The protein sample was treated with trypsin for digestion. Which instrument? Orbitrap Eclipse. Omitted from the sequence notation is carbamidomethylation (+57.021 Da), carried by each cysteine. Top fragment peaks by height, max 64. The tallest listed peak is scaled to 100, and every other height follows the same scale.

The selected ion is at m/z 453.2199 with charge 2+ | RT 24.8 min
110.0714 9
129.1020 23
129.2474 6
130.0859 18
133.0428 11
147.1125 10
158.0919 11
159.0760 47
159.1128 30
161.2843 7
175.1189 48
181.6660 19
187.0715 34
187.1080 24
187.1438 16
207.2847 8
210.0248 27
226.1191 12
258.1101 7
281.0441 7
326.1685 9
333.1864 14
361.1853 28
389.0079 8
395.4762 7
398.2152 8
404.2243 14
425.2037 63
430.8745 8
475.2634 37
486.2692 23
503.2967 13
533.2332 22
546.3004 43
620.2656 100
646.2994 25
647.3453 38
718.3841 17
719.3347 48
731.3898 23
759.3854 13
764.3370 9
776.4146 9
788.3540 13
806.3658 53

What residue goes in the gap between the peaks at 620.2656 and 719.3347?
The spacing comes out at 99.0691. That corresponds to valine (V), residue mass 99.0684.

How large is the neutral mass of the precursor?
The m/z less the proton mass (1.00728), all multiplied by 2, is 904.425 Da.

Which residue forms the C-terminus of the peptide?
Arginine (R)

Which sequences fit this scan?
VSVSGDADR
Confidence in the match: confident

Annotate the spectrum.
ion	m/z
y6	620.27
y8	806.37
y1	175.12
y7	719.33
a2	159.11
y3	361.19
b2	187.11
y5	533.23
y8-H2O	788.35
y1-NH3	158.09
Probable second peptide in the scan: DAATAAASAR, 2+, precursor 452.73. Ions: b2 187.07, b3 258.11, y3 333.19, y4 404.22, y5 475.26, y6 546.30, y7 647.35, y8 718.38